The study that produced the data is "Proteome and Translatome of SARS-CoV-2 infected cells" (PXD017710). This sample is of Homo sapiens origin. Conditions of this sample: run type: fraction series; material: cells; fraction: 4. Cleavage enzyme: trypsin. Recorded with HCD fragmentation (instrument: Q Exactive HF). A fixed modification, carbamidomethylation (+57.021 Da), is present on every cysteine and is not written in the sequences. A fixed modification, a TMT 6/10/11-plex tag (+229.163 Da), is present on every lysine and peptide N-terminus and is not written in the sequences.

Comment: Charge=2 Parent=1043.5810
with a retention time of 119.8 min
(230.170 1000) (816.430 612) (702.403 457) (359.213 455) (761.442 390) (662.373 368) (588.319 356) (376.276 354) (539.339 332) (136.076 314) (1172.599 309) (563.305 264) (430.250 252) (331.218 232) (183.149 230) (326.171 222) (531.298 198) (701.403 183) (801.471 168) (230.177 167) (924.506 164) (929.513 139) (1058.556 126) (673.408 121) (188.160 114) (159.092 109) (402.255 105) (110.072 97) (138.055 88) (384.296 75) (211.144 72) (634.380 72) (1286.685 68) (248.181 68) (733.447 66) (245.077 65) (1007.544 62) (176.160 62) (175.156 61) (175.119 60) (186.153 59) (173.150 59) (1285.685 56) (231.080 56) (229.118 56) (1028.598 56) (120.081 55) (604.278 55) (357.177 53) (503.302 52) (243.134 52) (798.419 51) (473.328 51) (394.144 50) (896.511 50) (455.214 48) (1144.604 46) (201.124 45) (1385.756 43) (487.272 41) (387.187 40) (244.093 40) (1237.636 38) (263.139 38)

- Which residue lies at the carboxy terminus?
  Lysine, K.

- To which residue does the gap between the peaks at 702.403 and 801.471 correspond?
  Measured gap 99.068 versus residue mass 99.068: a match to valine (V).

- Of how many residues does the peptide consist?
  14 residues long.

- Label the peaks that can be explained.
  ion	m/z
immonium Y	136.076
internal ID-CO	201.124
internal ID	229.118
cleaved tag	230.170
internal LE	243.134
internal EN	244.093
internal VY	263.139
a1	331.218
internal LEN	357.177
b1	359.213
y1	376.276
internal TGID	387.187
a2	402.255
b2	430.250
a3	503.302
b3	531.298
y2	539.339
b4	588.319
a5	673.408
b5	701.403
y3	702.403
b6-H2O	798.419
y4	801.471
b6	816.430
b7	929.513
y6	1028.598
b8	1058.556
a9	1144.604
b9	1172.599
b10	1285.685
b10 M+1	1286.685
y9	1385.756

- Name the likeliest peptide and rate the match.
  EATGIDLENIVYYK
Match confidence: very high, 99%
Other candidates: nothing close

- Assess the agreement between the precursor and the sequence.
  The theoretical value, m/z 1043.5773, yields a relative error of +3.6 ppm.

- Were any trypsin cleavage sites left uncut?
  Count: 0.